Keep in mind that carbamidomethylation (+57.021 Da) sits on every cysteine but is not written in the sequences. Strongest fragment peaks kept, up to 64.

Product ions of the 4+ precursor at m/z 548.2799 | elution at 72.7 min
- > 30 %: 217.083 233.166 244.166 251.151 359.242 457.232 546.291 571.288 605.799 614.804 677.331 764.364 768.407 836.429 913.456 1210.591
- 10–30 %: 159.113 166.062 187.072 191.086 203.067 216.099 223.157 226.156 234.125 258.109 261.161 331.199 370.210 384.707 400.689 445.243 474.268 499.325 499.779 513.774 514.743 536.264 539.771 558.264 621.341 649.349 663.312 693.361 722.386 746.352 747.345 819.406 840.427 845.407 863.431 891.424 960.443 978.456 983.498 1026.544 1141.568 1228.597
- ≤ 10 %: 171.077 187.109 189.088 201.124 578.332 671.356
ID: IHLRDYDIDSVVSMTNSPK
ID confidence: very high
Other candidates: nothing close
Modifications: none
Matched intensity: 51%
Bond coverage: 12 of 18
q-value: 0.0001
Protein's organism: Kuenenia stuttgartiensis
Order taken from the database: I1-H2, L3-D7, P18-K19
Assigned peaks: {"159.113": "int SV-CO", "187.109": "int SV", "203.067": "int DS", "216.099": "int TN", "223.157": "a2", "226.156": "y2-H2O", "244.166": "y2", "251.151": "b2", "331.199": "y3", "445.243": "y4", "457.232": "b7++", "513.774": "b8++", "546.291": "y5", "571.288": "b9++", "605.799": "b10-H2O++", "614.804": "b10++", "677.331": "y6", "746.352": "y7-H2O", "764.364": "y7", "863.431": "y8", "913.456": "b7", "1026.544": "b8", "1141.568": "b9", "1210.591": "b10-H2O", "1228.597": "b10"}

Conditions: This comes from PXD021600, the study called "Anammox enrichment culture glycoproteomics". Species listed for the study: Candidatus Kuenenia stuttgartensis and Candidatus Brocadia sapporoensis. The digesting enzyme was trypsin. Fragment spectra were generated by HCD and measured on Q Exactive.